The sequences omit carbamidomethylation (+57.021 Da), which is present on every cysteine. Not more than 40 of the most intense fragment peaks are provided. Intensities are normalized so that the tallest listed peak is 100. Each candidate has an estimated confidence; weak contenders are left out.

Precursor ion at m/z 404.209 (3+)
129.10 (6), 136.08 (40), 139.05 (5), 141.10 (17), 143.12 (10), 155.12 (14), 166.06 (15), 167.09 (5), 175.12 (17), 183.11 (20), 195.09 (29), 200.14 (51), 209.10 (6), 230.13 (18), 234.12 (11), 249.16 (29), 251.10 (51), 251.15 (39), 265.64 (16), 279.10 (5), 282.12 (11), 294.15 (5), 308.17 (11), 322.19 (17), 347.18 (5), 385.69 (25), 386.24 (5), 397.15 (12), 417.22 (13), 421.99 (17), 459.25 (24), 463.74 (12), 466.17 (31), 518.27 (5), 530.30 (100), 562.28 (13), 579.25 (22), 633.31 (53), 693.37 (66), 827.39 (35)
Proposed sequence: GGAVVGHALCNR (99%)
Modified residues: only the fixed ones
Chemical formula: C49H83N19O15S
Bond coverage: 6 of 11
Protein's organism: Trichoplusia ni
Precursor neutral mass: 1209.605 Da
Order taken from the database: G1-V4, L9-N11
Fragment annotation: 175.12 -> y(1); 385.69 -> y(6)^2; 463.74 -> y(8)^2; 562.28 -> y(4); 633.31 -> y(5); 827.39 -> y(7)

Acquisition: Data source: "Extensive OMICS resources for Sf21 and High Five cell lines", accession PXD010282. The study's record names Spodoptera frugiperda and Trichoplusia ni. Conditions of this sample: strain: High Five; material: cells; extract: tryptic peptides, high pH reversed-phase prefractionated; method: MaxQuant Andromeda peak list, HCD FTMS. enzyme=trypsin. Multiply charged fragments may be listed at their singly charged m/z, since the data were charge-deconvoluted.